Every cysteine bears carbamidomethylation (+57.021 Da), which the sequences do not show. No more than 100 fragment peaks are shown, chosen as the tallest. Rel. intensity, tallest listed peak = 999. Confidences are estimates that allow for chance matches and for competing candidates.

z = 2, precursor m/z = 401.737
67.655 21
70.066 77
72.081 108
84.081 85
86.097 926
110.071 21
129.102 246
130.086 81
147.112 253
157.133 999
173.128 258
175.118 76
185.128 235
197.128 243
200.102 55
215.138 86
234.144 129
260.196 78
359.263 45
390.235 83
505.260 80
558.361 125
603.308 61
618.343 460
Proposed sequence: AILDGVSK
Reliability: 0.75
Other candidates: AIIDGVSK (0.25)
Peak identities (best match): 147.112 = y1, 234.144 = y2, 390.235 = y4, 505.260 = y5, 618.343 = y6, 185.128 = b2, 129.102 = y1-H2O, 130.086 = y1-NH3, 157.133 = a2, 72.081 = V immonium, 84.081 = K-NH3 immonium, 86.097 = L/I immonium

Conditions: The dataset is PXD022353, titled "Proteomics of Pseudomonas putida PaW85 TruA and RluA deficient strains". Organism: Pseudomonas putida KT2440. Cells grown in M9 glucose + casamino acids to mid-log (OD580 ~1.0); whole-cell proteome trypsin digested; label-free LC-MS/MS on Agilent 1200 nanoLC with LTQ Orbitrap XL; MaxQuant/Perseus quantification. Sample details: strain: PaW85 (KT2440 isogenic); material: whole cells; genotype: truA deletion; medium: M9 glucose + casamino acids; time: mid-log phase. The proteins had been digested by trypsin. Spectra from LTQ Orbitrap XL.